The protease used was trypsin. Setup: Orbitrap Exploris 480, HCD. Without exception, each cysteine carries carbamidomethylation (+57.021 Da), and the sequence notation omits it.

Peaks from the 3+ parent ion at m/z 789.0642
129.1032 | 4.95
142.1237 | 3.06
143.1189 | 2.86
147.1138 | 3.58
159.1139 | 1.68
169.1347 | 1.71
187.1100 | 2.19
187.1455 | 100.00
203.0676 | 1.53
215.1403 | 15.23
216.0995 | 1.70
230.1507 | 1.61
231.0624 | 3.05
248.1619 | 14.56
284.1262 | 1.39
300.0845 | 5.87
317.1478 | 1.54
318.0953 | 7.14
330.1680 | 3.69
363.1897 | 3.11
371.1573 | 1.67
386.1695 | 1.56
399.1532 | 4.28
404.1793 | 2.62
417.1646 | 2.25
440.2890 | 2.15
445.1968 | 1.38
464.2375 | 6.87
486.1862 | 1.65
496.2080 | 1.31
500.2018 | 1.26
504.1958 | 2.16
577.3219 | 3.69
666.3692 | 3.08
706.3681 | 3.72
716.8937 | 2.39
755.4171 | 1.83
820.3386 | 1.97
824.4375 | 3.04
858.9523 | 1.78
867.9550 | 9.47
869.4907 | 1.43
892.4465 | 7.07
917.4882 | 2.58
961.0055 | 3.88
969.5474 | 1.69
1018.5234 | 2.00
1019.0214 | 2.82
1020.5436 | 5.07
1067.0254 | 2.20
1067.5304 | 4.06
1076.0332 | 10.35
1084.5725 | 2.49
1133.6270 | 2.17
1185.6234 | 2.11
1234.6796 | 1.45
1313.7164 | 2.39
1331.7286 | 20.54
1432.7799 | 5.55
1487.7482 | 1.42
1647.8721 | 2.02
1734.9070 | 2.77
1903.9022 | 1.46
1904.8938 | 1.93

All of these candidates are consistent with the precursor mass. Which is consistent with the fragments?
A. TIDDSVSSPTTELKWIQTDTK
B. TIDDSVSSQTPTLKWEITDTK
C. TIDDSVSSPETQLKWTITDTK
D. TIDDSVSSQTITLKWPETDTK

Candidate B: TIDDSVSSQTPTLKWEITDTK. Ion matches (b and y): 15 for A, 25 for B, 16 for C and 19 for D.

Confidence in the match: secure, 99%
Peaks accounted for:
147.1138: y1 +K
248.1619: y2 +T
363.1897: y3 +D
464.2375: y4 +T
577.3219: y5 +I
706.3681: y6 +E
892.4465: y7 +W
1020.5436: y8 +K
1133.6270: y9 +L
1234.6796: y10 +T
1331.7286: y11 +P
666.3692: y11^2
1432.7799: y12 +T
716.8937: y12^2
1647.8721: y14 +SQ
824.4375: y14^2
1734.9070: y15 +S
867.9550: y15^2
917.4882: y16^2 +V
961.0055: y17^2 +S
1018.5234: y18^2 +D
1076.0332: y19^2 +D
215.1403: b2 +TI
330.1680: b3 +D
445.1968: b4 +D
129.1032: y1-H2O
230.1507: y2-H2O
1313.7164: y11-H2O
858.9523: y15-H2O^2
1067.0254: y19-H2O^2
187.1455: a2
159.1139: internal SV-CO
187.1100: internal SV
203.0676: internal DS
216.0995: internal SQ
231.0624: internal DD
300.0845: internal DDS-H2O
317.1478: internal SQT
318.0953: internal DDS
404.1793: internal SSQT
417.1646: internal DDSV
440.2890: internal PTLK
755.4171: internal PTLKWE
1019.0214: y18^2 isotope
1067.5304: y19-H2O^2 isotope